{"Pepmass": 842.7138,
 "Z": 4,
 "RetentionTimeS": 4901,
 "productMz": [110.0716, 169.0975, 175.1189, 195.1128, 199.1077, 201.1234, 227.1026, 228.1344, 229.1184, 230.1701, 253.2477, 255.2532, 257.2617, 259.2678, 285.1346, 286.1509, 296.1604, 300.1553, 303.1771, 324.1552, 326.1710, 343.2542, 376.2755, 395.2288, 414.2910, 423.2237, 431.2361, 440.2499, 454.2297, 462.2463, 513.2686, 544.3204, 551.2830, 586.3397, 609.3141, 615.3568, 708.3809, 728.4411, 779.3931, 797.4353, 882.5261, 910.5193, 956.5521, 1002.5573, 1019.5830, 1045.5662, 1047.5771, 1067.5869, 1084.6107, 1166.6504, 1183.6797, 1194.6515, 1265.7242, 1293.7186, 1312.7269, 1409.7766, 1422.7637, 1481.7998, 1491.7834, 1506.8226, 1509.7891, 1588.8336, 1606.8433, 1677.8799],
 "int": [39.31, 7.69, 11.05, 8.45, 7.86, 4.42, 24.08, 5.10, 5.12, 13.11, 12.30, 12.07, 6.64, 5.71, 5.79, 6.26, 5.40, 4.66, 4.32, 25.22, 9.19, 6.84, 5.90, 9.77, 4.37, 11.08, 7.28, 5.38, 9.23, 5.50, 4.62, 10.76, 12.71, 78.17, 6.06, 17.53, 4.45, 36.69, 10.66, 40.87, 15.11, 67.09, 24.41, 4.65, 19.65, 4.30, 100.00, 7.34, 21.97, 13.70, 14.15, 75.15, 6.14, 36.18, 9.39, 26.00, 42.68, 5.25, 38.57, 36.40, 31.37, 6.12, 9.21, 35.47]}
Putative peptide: [TMT6plex]-LAGDPNLHFVESPALAPPEVQIDIALQQR (0.50); alternatively [TMT6plex]-LAGDPNLHFVESPALAPPEVQIDLALQQR (0.50)
The I/L forms fit the peaks equally well.
Neutral mass: 3366.826 Da
Assignments (first sequence): 110.0716 -> imm(H), 169.0975 -> int PA, 175.1189 -> y1+, 195.1128 -> int PP, 199.1077 -> int PE-CO, 201.1234 -> int VE-CO, 227.1026 -> int PE, 228.1344 -> int NL, 229.1184 -> int VE, 230.1701 -> tag ion, 285.1346 -> int HF, 286.1509 -> y2-NH3+, 300.1553 -> int DIA, 303.1771 -> y2+, 324.1552 -> int PPE, 326.1710 -> int PEV, 343.2542 -> b1+, 414.2910 -> b2+, 423.2237 -> int PPEV, 431.2361 -> y3+, 454.2297 -> int PEVQ, 462.2463 -> int PNLH, 544.3204 -> y4+, 551.2830 -> int PPEVQ, 586.3397 -> b4+, 609.3141 -> int PNLHF, 615.3568 -> y5+, 708.3809 -> int PNLHFV, 728.4411 -> y6+, 797.4353 -> b6+, 882.5261 -> a7+, 910.5193 -> b7+, 956.5521 -> y8+, 1019.5830 -> a8+, 1047.5771 -> b8+, 1067.5869 -> y9-NH3+, 1084.6107 -> y9+, 1166.6504 -> y10-NH3+, 1183.6797 -> y10+, 1194.6515 -> b9+, 1265.7242 -> a10+, 1293.7186 -> b10+, 1312.7269 -> y11+, 1409.7766 -> y12+, 1422.7637 -> b11+, 1481.7998 -> a12+, 1491.7834 -> b12-H2O+, 1506.8226 -> y13+, 1509.7891 -> b12+, 1588.8336 -> b13-H2O+, 1606.8433 -> b13+, 1677.8799 -> b14+

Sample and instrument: Source organism: Lathyrus oleraceus subsp. oleraceus. The sample was digested using trypsin. The instrument used was Q Exactive.